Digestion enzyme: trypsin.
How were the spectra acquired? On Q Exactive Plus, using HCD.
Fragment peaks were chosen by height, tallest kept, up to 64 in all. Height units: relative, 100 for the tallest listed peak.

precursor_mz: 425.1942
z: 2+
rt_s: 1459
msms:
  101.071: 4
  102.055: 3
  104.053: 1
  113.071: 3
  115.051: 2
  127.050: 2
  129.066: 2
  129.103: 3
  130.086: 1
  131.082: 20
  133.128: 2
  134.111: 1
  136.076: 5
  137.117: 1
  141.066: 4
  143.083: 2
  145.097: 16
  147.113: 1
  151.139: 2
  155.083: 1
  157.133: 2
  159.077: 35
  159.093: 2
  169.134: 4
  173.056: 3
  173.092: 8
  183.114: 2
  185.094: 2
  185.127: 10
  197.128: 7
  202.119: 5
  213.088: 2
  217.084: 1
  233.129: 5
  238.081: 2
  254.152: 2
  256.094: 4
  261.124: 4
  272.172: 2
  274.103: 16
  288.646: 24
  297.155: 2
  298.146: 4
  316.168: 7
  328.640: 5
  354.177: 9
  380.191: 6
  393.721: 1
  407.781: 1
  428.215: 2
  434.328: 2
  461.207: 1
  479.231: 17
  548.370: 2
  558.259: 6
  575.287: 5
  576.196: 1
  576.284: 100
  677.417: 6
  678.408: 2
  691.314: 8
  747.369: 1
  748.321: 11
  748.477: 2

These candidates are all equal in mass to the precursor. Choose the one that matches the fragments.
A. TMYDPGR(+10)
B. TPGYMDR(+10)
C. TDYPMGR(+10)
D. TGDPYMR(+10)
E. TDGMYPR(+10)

Chosen: D (TGDPYMR(+10)).

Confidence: very high
Labelled peaks: y1+ (185.127), y2+ (316.168), y3+ (479.231), y4+ (576.284), y4++ (288.646), y5+ (691.314), b2+ (159.077), b3+ (274.103), b2-H2O+ (141.066), b3-H2O+ (256.094), a2+ (131.082), int(GD) (173.056), int(DP-CO) (185.094), int(DP) (213.088), int(PY-CO) (233.129), int(PY) (261.124), imm. M (104.053), imm. Y (136.076)